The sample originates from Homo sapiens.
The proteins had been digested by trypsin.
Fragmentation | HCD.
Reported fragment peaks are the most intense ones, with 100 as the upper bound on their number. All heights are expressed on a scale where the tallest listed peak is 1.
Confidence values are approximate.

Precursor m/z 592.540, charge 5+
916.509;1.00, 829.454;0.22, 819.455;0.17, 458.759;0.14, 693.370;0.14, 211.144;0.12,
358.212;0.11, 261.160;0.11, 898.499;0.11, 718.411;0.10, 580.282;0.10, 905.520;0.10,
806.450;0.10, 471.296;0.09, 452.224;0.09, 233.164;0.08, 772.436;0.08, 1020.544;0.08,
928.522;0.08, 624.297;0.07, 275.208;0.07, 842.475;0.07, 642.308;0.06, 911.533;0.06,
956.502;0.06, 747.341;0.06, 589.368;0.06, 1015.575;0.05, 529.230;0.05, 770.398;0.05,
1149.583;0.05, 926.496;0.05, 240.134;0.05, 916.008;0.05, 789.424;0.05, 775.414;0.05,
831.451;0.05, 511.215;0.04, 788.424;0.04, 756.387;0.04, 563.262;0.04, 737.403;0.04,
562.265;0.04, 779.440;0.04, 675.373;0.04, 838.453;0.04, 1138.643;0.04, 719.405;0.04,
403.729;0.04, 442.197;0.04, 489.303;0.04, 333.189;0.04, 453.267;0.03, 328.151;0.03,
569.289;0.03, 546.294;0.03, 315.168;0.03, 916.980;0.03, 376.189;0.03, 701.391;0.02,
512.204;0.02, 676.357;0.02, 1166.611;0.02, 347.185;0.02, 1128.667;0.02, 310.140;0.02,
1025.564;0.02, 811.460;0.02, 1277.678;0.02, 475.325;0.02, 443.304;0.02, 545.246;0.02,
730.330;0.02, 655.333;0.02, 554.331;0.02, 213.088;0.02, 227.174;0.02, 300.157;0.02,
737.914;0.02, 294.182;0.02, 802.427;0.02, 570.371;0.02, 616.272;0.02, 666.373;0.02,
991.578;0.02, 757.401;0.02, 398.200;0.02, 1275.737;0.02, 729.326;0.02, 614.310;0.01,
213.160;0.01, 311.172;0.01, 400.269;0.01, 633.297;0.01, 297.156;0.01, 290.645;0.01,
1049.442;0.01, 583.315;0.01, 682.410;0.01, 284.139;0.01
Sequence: KGEHQILVDEKPVPIFLVPTENSIKK
Chance of being right: 99%
Elemental formula: C136H224N34O39; Theoretical neutral mass: 2957.6590 Da; Explained intensity: 65%; Source protein: E3 ubiquitin-protein ligase DTX3L (DTX3L, Q8TDB6); Location: 70-95; Protein's organism: Homo sapiens; Stretches of unproven order: K1-E3, P12-V13, P14-I15, S23-I24
Fragment annotation:
y2	275.208
y4	475.325
y5	589.368
y6	718.411
y7	819.455
y8	916.509
y8^2	458.759
y9	1015.575
y10	1128.667
y11	1275.737
b3	315.168
b4	452.224
b5	580.282
b5^2	290.645
b6	693.370
b6^2	347.185
b7	806.450
b7^2	403.729
b8	905.520
b8^2	453.267
b9	1020.544
b10	1149.583
b11	1277.678
b13^2	737.403
b15^2	842.475
b16^2	916.008
y6-NH3	701.391
y7-NH3	802.427
y8-H2O	898.499
b3-H2O	297.156
b5-H2O	562.265
b5-NH3	563.262
b7-NH3	789.424
internal PI	211.144
internal LV	213.160
internal IL	227.174
internal IF-CO	233.164
internal IF	261.160
internal PVP	294.182
internal PTE-H2O	310.140
internal PTE	328.151
internal PIF	358.212
internal PIFL	471.296
internal PVPIF	554.331
internal PTENSI	642.308